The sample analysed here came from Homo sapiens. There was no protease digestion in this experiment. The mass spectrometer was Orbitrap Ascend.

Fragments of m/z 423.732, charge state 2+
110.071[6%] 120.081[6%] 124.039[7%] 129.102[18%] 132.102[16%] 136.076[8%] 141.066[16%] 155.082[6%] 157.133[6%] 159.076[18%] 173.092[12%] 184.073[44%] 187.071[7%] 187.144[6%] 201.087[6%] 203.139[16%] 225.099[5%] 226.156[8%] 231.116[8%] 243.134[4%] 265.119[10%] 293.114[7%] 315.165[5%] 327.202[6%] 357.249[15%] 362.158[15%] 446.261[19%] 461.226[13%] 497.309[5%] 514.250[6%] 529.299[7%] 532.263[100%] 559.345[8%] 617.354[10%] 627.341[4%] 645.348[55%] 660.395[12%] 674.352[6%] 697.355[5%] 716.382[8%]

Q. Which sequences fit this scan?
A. GETIKDAL
Reliability: very high

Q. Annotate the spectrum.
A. y1 132.102, a2 159.076, b2 187.071, y2 203.139, internal KDA 315.165, y4 446.261, b5 529.299, y5 559.345, y6 660.395, b7-H2O 697.355